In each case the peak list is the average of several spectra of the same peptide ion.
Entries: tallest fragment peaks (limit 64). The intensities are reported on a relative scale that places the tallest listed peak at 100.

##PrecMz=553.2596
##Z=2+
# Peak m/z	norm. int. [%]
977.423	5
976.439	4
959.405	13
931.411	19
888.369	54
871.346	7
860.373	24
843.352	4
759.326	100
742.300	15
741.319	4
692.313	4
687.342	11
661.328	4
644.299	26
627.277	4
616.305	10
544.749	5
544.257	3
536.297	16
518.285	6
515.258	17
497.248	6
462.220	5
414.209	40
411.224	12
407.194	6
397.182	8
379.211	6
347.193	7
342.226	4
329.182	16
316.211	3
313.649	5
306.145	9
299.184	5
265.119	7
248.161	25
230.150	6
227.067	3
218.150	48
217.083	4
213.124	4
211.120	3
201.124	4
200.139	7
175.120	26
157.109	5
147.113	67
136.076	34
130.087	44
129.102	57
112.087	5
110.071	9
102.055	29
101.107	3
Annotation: 147.113 = y1+, 218.150 = y2+, 347.193 = y3+, 462.220 = y4+, 692.313 = y6+, 299.184 = b3+, 414.209 = b4+, 515.258 = b5+, 644.299 = b6+, 759.326 = b7+, 888.369 = b8+, 959.405 = b9+, 129.102 = y1-H2O+, 130.087 = y1-NH3+, 200.139 = y2-H2O+, 201.124 = y2-NH3+, 329.182 = y3-H2O+, 860.373 = y8-H2O+, 931.411 = y9-H2O+, 211.120 = b2-NH3+, 397.182 = b4-NH3+, 497.248 = b5-H2O+, 627.277 = b6-NH3+, 313.649 = b6-H2O++, 741.319 = b7-H2O+, 742.300 = b7-NH3+, 871.346 = b8-NH3+, 616.305 = a6+, 544.257 = p-H2O++, 544.749 = p-NH3++, 217.083 = internal DT, 101.107 = imm(K), 102.055 = imm(E), 112.087 = imm(R-NH3)
Putative peptide: RAADTEDEAK
ID confidence: 0.99
Mods: none; Formula: C43H72N14O20; Theoretical neutral mass: 1104.5047 Da; Matched intensity: 76%; Organism: Escherichia coli

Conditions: This sample is of Escherichia coli origin. Fragmented using HCD.